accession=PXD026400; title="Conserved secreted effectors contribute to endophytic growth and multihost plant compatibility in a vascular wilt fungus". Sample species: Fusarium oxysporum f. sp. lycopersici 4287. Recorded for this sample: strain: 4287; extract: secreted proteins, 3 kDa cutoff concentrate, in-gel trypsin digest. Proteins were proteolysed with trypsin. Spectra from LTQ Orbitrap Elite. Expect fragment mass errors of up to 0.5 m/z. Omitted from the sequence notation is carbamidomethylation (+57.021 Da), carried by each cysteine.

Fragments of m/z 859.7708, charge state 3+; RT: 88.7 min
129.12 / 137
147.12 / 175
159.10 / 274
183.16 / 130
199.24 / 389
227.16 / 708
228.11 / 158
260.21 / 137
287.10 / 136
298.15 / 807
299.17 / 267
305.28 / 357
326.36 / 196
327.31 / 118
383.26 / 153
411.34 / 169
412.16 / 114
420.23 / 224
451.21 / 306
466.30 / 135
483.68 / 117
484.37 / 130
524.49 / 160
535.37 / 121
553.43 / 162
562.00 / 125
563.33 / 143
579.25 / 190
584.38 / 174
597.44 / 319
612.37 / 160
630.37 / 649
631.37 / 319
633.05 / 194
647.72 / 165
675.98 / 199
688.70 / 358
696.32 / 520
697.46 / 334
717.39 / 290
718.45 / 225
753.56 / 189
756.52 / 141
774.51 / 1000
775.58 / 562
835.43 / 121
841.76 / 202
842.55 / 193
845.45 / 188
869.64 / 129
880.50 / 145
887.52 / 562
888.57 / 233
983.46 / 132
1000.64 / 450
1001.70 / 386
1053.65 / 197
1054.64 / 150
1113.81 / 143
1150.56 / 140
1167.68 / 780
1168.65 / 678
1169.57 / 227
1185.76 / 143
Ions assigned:
147.12 y1 +K
305.28 y3 +GT
420.23 y4 +D
630.37 y6 +PL
717.39 y7 +S
774.51 y8 +G
887.52 y9 +I
1000.64 y10 +I
1113.81 y11 +I
183.16 b4++
466.30 b5 +T
597.44 b6 +M
696.32 b7 +V
753.56 b8 +G
1053.65 b11 +NDA
584.38 b12++ +N
633.05 b13++ +P
129.12 y1-H2O
612.37 y6-H2O
579.25 b6-H2O
1150.56 b12-NH3
1167.68 b12 or y12-NH3
631.37 y6 M+1
775.58 y8 M+1
888.57 y9 M+1
1054.64 b11 M+1
Proposed peptide: HGGLTMVGNDANPEAIIIGSPLDGTK [0.99]
Mods: none
Elemental formula: C110H181N31O38S
Calculated monoisotopic mass: 2576.2905 Da
Mass error: +0.0 ppm
Matched intensity: 49%
Source protein: Endonuclease/exonuclease/phosphatase domain-containing protein (FOXG_06166, A0A0J9UWP0)
Protein positions: 213-238
Taxon: Fusarium oxysporum
Measured neutral mass: 2576.291 Da